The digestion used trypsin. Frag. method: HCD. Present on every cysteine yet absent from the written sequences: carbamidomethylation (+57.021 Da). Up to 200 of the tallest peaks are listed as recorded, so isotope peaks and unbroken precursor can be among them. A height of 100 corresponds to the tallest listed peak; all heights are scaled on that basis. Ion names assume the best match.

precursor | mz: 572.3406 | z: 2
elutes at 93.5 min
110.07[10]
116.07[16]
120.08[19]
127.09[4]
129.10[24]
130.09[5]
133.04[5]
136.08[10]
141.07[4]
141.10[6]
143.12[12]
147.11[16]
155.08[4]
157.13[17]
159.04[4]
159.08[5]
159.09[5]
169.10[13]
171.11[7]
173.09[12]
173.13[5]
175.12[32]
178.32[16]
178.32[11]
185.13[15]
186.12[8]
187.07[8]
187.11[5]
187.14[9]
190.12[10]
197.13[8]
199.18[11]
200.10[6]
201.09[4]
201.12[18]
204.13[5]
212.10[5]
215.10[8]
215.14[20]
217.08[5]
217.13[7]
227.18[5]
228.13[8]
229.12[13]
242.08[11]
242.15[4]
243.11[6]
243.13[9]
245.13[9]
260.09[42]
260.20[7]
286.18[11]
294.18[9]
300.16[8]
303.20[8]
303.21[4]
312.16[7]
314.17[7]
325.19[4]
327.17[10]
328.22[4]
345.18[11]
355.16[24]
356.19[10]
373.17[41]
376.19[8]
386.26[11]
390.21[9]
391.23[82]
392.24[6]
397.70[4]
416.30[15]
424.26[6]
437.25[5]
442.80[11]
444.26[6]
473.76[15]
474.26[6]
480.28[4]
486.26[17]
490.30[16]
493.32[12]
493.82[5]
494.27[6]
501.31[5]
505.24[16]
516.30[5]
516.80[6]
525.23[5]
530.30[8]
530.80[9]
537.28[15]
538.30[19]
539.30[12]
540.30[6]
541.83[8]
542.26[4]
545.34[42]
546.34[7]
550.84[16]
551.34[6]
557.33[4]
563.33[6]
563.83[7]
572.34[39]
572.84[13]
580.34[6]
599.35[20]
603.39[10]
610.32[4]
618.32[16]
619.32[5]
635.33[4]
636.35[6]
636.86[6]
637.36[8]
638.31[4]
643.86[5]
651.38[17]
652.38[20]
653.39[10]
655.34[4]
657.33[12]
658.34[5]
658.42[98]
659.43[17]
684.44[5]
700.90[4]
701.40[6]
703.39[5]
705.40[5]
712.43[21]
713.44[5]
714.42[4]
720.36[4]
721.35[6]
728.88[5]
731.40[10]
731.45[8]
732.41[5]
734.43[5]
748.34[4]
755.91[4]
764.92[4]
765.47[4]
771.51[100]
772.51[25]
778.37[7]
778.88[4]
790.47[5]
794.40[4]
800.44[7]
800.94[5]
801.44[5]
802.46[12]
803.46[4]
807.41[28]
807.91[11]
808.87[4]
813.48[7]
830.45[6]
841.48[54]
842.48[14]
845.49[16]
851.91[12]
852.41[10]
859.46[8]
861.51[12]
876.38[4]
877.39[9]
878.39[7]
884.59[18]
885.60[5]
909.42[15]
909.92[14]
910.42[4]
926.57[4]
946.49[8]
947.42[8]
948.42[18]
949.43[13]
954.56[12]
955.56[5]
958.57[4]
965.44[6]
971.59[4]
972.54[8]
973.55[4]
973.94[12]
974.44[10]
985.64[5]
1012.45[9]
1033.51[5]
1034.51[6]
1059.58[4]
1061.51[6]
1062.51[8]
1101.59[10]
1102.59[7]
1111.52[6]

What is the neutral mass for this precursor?
Using (m/z − 1.00728) × 2, the mass is 1142.667 Da.

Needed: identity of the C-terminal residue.
R = arginine.

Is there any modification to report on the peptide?
Yes. To report: carbamylation on the N-terminus.

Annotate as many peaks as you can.
175.12 y1 +R, 303.21 y2 +K, 416.30 y3 +L, 545.34 y4 +E, 658.42 y5 +L, 771.51 y6 +L, 386.26 y6++, 884.59 y7 +L, 442.80 y7++, 985.64 y8 +T, 493.32 y8++, 159.04 b1 +[Carbamyl]-D, 260.09 b2 +T, 373.17 b3 +L, 486.26 b4 +L, 242.08 b2-H2O, 355.16 b3-H2O, 345.18 a3, 563.33 p-H2O++, 563.83 p-NH3++, 572.34 p++, 328.22 TLL internal, 493.82 y8++ 13C, 546.34 y4 13C, 572.84 p++ 13C, 659.43 y5 13C, 772.51 y6 13C, 885.60 y7 13C

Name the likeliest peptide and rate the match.
#1 [Carbamyl]-DTLLLELKR	probable

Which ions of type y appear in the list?
y1, y2, y3, y4, y5, y6, y7 and y8.

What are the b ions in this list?
b1, b2, b3 and b4.